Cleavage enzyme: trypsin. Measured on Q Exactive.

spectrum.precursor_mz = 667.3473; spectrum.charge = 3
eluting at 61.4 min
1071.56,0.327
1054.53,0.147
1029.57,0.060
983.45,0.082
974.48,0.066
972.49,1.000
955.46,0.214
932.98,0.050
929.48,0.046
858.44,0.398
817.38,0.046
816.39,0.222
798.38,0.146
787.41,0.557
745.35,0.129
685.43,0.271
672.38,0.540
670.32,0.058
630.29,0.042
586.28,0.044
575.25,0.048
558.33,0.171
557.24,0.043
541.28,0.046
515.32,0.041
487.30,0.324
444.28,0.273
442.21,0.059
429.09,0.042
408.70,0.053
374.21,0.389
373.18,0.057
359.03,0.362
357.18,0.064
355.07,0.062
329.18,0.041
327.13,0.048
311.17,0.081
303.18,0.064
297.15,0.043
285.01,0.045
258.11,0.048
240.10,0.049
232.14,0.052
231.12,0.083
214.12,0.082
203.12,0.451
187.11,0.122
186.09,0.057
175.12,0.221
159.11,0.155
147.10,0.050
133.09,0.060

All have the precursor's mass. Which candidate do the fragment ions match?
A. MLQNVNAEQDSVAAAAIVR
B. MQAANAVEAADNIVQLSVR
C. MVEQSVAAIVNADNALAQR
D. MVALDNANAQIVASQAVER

Final answer: C, MVEQSVAAIVNADNALAQR. Matched ions (b and y): 2 for A, 1 for B, 15 for C and 2 for D.

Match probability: 99%
Annotation: 972.49 (y9); 787.41 (y7); 672.38 (y6); 203.12 (a2); 858.44 (y8); 374.21 (y3); 1071.56 (y10); 487.30 (y4); 816.39 (b8); 175.12 (y1); 955.46 (y9-NH3); 558.33 (y5); 159.11 (int. SV-CO); 1054.53 (y10-NH3); 798.38 (b8-H2O); 745.35 (b7); 187.11 (int. SV); 231.12 (b2); 214.12 (int. VN); 303.18 (y2); 186.09 (int. NA); 240.10 (int. EQ-H2O); 258.11 (int. EQ); 575.25 (b5); 929.48 (b9); 557.24 (b5-H2O); 329.18 (int. SVAA)